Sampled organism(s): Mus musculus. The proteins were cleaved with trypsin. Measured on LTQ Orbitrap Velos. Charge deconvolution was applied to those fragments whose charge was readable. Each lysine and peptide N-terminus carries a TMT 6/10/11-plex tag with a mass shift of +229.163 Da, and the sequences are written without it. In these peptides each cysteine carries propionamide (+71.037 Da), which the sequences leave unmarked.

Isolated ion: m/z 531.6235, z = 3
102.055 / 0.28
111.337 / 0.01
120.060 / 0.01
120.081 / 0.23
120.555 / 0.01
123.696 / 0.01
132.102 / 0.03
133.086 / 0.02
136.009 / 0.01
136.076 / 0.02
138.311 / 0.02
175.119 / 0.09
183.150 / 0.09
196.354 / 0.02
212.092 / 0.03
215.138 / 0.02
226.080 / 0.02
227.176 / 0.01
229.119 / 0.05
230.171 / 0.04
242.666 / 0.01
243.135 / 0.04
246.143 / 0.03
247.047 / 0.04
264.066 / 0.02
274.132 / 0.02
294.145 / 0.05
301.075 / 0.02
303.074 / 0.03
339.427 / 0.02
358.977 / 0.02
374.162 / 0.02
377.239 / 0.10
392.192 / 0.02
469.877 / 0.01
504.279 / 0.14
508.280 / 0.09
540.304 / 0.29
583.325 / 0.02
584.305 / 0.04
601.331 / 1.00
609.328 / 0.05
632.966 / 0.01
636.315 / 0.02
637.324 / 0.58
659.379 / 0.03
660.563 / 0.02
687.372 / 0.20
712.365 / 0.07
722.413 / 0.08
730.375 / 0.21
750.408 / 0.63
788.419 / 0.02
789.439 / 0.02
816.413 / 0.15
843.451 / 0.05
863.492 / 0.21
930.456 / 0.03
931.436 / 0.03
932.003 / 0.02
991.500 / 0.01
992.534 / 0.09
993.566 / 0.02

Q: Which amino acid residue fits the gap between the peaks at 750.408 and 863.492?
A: The residue mass of leucine or isoleucine (L/I) is 113.084, which matches the gap of 113.084.

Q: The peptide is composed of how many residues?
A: Peptide length = 11 residues.

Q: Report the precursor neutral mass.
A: Taking the proton mass 1.00728 off the m/z and then multiplying by 3 gives 1591.849 Da.

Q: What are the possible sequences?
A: FMELLEPLSER
Est. probability: 0.99

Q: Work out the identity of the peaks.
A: 102.055 immonium E, 120.081 immonium F, 175.119 y1, 215.138 internal EL-CO, 227.176 internal LL, 230.171 tag ion, 243.135 internal EL, 377.239 b1, 504.279 y4, 508.280 b2, 583.325 y5-H2O, 584.305 y5-NH3, 601.331 y5, 609.328 a3, 637.324 b3, 712.365 y6-H2O, 722.413 a4, 730.375 y6, 750.408 b4, 863.492 b5, 992.534 b6